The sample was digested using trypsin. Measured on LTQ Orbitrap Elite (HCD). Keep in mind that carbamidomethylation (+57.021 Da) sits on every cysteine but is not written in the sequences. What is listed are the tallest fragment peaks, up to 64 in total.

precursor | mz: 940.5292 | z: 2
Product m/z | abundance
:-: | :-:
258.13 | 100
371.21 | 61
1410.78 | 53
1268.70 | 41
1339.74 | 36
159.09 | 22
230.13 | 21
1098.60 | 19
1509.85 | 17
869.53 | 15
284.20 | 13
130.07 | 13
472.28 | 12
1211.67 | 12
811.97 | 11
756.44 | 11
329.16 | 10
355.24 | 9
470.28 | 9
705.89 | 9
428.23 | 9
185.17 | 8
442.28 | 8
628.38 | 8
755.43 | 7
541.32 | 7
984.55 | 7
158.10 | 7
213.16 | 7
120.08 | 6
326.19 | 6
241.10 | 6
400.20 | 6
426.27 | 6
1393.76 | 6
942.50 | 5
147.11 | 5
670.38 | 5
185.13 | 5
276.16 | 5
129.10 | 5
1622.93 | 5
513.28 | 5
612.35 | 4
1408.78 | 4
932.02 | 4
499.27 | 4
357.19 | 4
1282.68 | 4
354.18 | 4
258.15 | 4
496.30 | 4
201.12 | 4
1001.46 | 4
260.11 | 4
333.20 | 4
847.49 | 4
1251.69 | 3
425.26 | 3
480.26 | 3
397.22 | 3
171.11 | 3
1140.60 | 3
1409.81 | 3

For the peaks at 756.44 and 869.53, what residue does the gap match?
A residue mass of 113.08, that of leucine or isoleucine (L/I), matches the observed gap of 113.09.

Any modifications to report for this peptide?
No reportable modification.

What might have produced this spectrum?
WALVAAGLNDIQRPVEK - 99%

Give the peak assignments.
258.13 [b2]; 371.21 [b3]; 1410.78 [y13]; 1268.70 [y11]; 1339.74 [y12]; 159.09 [Imm-W]; 230.13 [a2]; 1098.60 [y9]; 1509.85 [y14]; 869.53 [y7]; 284.20 [internal-ALV]; 472.28 [y4]; 1211.67 [y10]; 811.97 [y15 2+]; 756.44 [y6]; 355.24 [internal-ALVA]; 470.28 [b4]; 705.89 [y13 2+]; 185.17 [internal-LV-CO]; 442.28 [a4]; 628.38 [y5]; 755.43 [y14 2+]; 541.32 [b5]; 984.55 [y8]; 213.16 [internal-LV]; 1393.76 [y13-NH3]; 147.11 [y1]; 670.38 [y12 2+]; 185.13 [internal-AL]; 276.16 [y2]; 129.10 [y1-H2O]; 1622.93 [y15]; 513.28 [internal-DIQR]; 612.35 [b6]; 1408.78 [b13]; 932.02 [precursor-NH3 2+]; 258.15 [y2-H2O]; 847.49 [y16 2+]; 1251.69 [y11-NH3]; 171.11 [internal-VA]

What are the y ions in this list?
y1, y2, y4, y5, y6, y7, y8, y9, y10, y11, y12, y13, y14, y15 and y16.